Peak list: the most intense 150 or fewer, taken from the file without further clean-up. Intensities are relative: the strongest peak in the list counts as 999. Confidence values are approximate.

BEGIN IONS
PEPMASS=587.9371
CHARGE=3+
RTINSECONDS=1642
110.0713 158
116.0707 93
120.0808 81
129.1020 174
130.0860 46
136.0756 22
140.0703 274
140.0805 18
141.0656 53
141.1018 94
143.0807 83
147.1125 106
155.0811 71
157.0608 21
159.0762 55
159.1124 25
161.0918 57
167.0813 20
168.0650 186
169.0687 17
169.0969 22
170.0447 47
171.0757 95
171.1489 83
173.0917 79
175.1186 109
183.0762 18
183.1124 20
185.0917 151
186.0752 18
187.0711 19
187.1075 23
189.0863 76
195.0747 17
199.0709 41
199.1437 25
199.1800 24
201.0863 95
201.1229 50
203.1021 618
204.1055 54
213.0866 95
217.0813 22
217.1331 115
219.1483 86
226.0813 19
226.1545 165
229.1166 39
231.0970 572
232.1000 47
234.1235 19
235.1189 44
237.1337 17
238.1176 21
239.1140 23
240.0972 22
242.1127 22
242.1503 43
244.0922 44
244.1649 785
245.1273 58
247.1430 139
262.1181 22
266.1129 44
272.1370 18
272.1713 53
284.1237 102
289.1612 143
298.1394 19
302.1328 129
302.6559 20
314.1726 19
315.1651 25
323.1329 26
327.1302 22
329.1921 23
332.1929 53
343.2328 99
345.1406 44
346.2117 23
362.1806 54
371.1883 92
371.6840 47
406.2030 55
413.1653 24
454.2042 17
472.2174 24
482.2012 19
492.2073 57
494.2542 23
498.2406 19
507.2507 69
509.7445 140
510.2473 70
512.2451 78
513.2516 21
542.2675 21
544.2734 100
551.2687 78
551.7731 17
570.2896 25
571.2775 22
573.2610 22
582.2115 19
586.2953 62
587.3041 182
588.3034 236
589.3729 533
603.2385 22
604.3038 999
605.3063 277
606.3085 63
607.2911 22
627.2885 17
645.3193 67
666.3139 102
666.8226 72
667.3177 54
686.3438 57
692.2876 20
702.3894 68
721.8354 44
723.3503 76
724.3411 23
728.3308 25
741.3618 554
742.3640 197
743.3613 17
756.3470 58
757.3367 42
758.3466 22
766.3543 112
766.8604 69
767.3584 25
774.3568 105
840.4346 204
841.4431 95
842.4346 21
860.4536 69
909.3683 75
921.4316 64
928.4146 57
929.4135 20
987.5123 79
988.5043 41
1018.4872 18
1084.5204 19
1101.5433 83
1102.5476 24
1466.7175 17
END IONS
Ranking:
  TEAETENFVHPTGSSR [99%]
Modified residues: none | Calculated mass: 1760.7966 Da | Intensity explained: 50% | Bonds covered: 11 of 15 | Taxon: Homo sapiens | Order not shown by the fragments: T1-E2, T5-E6, G13-S15
Annotated peaks: 175.1186 is y1; 406.2030 is y4; 507.2507 is y5; 604.3038 is y6; 302.6559 is y6^2+; 741.3618 is y7; 371.1883 is y7^2+; 840.4346 is y8; 987.5123 is y9; 494.2542 is y9^2+; 1101.5433 is y10; 551.2687 is y10^2+; 666.3139 is y12^2+; 766.3543 is y14^2+; 231.0970 is b2; 302.1328 is b3; 245.1273 is y2-NH3; 586.2953 is y6-H2O; 723.3503 is y7-H2O; 724.3411 is y7-NH3; 362.1806 is y7-H2O^2+; 1084.5204 is y10-NH3; 542.2675 is y10-H2O^2+; 607.2911 is y11-NH3^2+; 721.8354 is y13-H2O^2+; 213.0866 is b2-H2O; 284.1237 is b3-H2O; 413.1653 is b4-H2O; 203.1021 is a2; 141.0656 is internal-TG-H2O; 159.0762 is internal-TG; 173.0917 is internal-EA-CO; 183.0762 is internal-EA-H2O; 201.0863 is internal-EA; 219.1483 is internal-FV-CO; 226.0813 is internal-EN-H2O; 234.1235 is internal-NF-CO; 235.1189 is internal-HP; 237.1337 is internal-VH; 244.0922 is internal-EN; 247.1430 is internal-FV; 262.1181 is internal-NF; 327.1302 is internal-TEN-H2O; 345.1406 is internal-TEN; 492.2073 is internal-TENF; 110.0713 is immonium H; 120.0808 is immonium F; 204.1055 is a2 M+1; 232.1000 is b2 M+1; 551.7731 is y10^2+ M+1; 605.3063 is y6 M+1; 606.3085 is y6 M+2; 742.3640 is y7 M+1; 743.3613 is y7 M+2; 766.8604 is y14^2+ M+1; 767.3584 is y14^2+ M+2; 841.4431 is y8 M+1; 1102.5476 is y10 M+1

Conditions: organism=Homo sapiens. Which fragmentation method? HCD.